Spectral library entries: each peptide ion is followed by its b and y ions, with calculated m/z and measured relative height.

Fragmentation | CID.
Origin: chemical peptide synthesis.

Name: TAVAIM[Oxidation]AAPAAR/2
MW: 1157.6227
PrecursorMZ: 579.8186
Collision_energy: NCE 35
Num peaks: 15
173.092 2 b2
246.156 7 y2
272.160 16 b3
317.193 3 y3
444.242 46 y9++
485.283 100 y5
493.776 28 y10++
529.295 2 y11++
556.320 38 y6
603.317 15 b6
674.354 42 b7
842.444 3 b9
887.477 19 y9
913.481 10 b10
986.545 4 y10

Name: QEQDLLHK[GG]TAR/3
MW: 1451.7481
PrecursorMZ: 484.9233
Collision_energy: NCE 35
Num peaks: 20
175.119 4 y1
246.156 5 y2
258.108 5 b2
295.174 9 y4++
347.204 18 y3
386.167 1 b3
420.246 76 y6++
432.714 3 b7++
476.788 91 y7++
501.194 2 b4
534.301 100 y8++
553.783 2 b8++
589.342 68 y4
598.331 51 y9++
604.307 1 b9++
614.278 2 b5
639.826 3 b10++
662.852 6 y10++
726.401 11 y5
727.362 4 b6

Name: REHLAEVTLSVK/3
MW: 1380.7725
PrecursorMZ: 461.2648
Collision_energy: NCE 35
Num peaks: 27
147.113 3 y1
212.109 5 b3++
246.181 2 y2
268.651 52 b4++
286.151 3 b2
304.169 60 b5++
323.710 2 y6++
333.213 11 y3
368.690 65 b6++
388.232 2 y7++
418.225 25 b7++
423.210 100 b3
446.297 18 y4
468.749 3 b8++
480.292 3 y9++
536.294 22 b4
547.345 45 y5
548.822 15 y10++
568.807 6 b10++
607.331 13 b5
618.341 1 b11++
646.413 40 y6
736.374 13 b6
775.456 66 y7
835.442 2 b7
846.493 32 y8
959.577 1 y9

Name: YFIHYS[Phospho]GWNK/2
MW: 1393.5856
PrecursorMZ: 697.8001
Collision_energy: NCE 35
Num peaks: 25
261.156 12 y2
311.139 54 b2
336.131 4 y5++
362.676 2 b5++
417.663 7 y6++
424.223 15 b3
446.175 7 b6++
447.235 5 y3
486.192 26 y7++
504.257 36 y4
542.734 33 y8++
561.282 100 b4
567.726 33 b8++
616.268 31 y9++
624.747 14 b9++
671.255 68 y5
724.345 17 b5
834.318 27 y6
891.344 5 b6
948.365 12 b7
971.377 49 y7
1084.461 20 y8
1134.444 10 b8
1231.530 4 y9
1248.487 7 b9

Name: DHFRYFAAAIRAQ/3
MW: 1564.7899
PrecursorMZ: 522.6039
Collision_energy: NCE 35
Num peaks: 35
187.611 3 y3++
218.114 1 y2
244.153 2 y4++
253.093 16 b2
278.635 1 b4++
279.672 2 y5++
315.190 2 y6++
350.709 2 y7++
360.167 5 b5++
374.215 14 y3
400.162 3 b3
424.243 3 y8++
433.701 22 b6++
469.219 74 b7++
487.299 38 y4
504.738 74 b8++
505.775 18 y9++
540.257 39 b9++
556.263 2 b4
558.336 32 y5
583.825 12 y10++
596.799 35 b10++
629.373 37 y6
657.359 100 y11++
674.849 9 b11++
700.410 23 y7
710.368 83 b12++
719.326 7 b5
725.889 3 y12++
847.478 2 y8
866.394 4 b6
937.432 6 b7
1008.469 2 b8
1010.542 1 y9
1079.506 1 b9

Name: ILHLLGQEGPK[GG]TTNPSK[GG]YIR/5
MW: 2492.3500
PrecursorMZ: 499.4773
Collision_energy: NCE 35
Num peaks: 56
175.119 4 y1
226.137 2 y3++
227.175 5 b2
239.163 1 b4++
260.817 1 y5+++
288.203 8 y2
293.168 4 y6+++
295.705 4 b5++
324.216 2 b6++
331.182 3 y7+++
347.206 8 y4++
364.234 12 b3
388.245 9 b7++
390.722 4 y5++
398.547 4 y9+++
434.251 11 b11+++
439.248 86 y6++
451.266 40 y3
452.766 16 b8++
467.933 9 b12+++
477.318 100 b4
479.260 6 y10+++
481.277 71 b9++
511.611 27 y11+++
529.803 6 b10++
530.618 20 y12+++
539.630 13 b14+++
546.793 8 y8++
571.981 5 b15+++
573.632 9 y13+++
590.402 13 b5
597.317 30 y9++
600.992 2 b16+++
616.318 7 y14+++
635.326 37 y15+++
647.424 7 b6
650.872 3 b11++
673.020 11 y16+++
681.704 1 b17+++
693.404 23 y4
701.396 6 b12++
710.715 13 y17+++
718.386 7 y10++
736.059 3 b18+++
751.920 9 b13++
766.913 5 y11++
775.482 7 b7
780.436 4 y5
795.423 6 y12++
808.941 9 b14++
857.468 1 b15++
859.945 5 y13++
877.489 5 y6
904.525 3 b8
961.547 2 b9
991.532 1 y7

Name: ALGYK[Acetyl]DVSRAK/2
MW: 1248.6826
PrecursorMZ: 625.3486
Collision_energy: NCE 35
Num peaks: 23
185.128 2 b2
218.150 2 y2
242.150 4 b3
374.251 5 y3
405.213 3 b4
423.246 9 y7++
461.283 17 y4
504.777 17 y8++
516.777 4 b9++
533.288 100 y9++
552.296 2 b10++
560.352 31 y5
575.319 5 b5
589.830 21 y10++
675.378 38 y6
690.346 9 b6
789.414 3 b7
845.484 32 y7
876.446 1 b8
1008.547 4 y8
1032.547 8 b9
1065.569 23 y9
1103.584 11 b10

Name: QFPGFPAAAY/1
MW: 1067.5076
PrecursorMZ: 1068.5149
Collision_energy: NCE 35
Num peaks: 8
492.245 28 y5
577.277 4 b5
639.314 3 y6
745.367 2 b7
793.388 100 y8
816.404 8 b8
887.441 21 b9
940.456 2 y9

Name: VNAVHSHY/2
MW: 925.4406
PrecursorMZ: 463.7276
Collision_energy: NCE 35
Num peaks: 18
182.081 13 y1
214.119 21 b2
272.119 1 y4++
285.156 20 b3
319.140 12 y2
321.653 2 y5++
357.172 13 y6++
373.191 100 b7++
384.224 14 b4
406.172 27 y3
414.193 34 y7++
521.283 11 b5
543.231 37 y4
608.315 1 b6
642.299 22 y5
713.337 37 y6
745.374 12 b7
827.379 4 y7

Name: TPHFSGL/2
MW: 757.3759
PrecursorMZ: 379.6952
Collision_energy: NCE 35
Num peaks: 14
132.102 47 y1
189.123 50 y2
199.108 10 b2
276.155 17 y3
285.637 9 b5++
314.148 4 b6++
329.171 22 y6++
336.167 28 b3
423.224 17 y4
483.235 20 b4
560.283 11 y5
570.267 64 b5
627.289 100 b6
657.336 21 y6

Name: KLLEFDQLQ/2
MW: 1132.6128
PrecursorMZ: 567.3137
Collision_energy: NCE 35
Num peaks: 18
242.186 5 b2
260.160 17 y2
316.194 2 b5++
355.270 17 b3
373.708 1 b6++
388.219 6 y3
437.737 8 b7++
484.313 36 b4
494.279 13 b8++
503.246 38 y4
631.381 45 b5
650.314 26 y5
746.408 12 b6
779.357 21 y6
874.467 33 b7
892.441 8 y7
987.551 100 b8
1005.525 3 y8

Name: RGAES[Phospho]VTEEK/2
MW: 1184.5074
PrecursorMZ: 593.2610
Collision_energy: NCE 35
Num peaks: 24
214.130 21 b2
276.155 100 y2
285.167 4 b3
291.108 1 b5++
386.660 3 y6++
391.166 2 b7++
405.198 23 y3
414.210 35 b4
451.181 10 y7++
455.687 9 b8++
486.700 8 y8++
506.246 57 y4
515.210 25 y9++
520.208 21 b9++
581.208 30 b5
605.314 67 y5
680.276 8 b6
772.312 22 y6
781.324 8 b7
901.355 4 y7
910.367 95 b8
972.392 13 y8
1029.414 5 y9
1039.409 62 b9